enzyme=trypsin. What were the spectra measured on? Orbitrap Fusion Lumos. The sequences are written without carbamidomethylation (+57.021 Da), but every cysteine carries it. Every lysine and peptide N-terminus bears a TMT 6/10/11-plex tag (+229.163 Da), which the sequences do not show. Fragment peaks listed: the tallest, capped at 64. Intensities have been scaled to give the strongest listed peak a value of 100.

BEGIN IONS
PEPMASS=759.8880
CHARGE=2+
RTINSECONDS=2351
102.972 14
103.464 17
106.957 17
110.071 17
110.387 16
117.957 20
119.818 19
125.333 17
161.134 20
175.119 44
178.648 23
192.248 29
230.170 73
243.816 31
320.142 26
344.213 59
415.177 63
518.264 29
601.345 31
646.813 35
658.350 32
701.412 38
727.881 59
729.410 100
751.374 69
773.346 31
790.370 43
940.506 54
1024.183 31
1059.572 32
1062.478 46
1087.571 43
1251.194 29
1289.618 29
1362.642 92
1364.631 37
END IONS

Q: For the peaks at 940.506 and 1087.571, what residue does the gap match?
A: A gap of 147.065 fits phenylalanine (F), residue mass 147.068.

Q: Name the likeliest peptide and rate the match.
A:
- NLSGQPNFPCR: 99%

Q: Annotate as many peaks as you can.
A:
| m/z | ion |
|---|---|
| 175.119 | y1+ |
| 230.170 | intact tag |
| 344.213 | b1+ |
| 415.177 | y3-NH3+ |
| 601.345 | b4+ |
| 701.412 | a5+ |
| 729.410 | b5+ |
| 751.374 | parent-NH3++ |
| 773.346 | y6-NH3+ |
| 790.370 | y6+ |
| 940.506 | b7+ |
| 1059.572 | a8+ |
| 1062.478 | y9+ |
| 1087.571 | b8+ |

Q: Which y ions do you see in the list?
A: y1, y6 and y9.

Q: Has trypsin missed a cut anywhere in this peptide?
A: It has none.

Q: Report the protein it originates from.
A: Transmembrane 9 superfamily member (TM9SF3, A0ABI7WYQ7), residues 391 to 401.

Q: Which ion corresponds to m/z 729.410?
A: The ion at m/z 729.410 is b5+, corresponding to the first 5 residues (NLSGQ), charge 1+.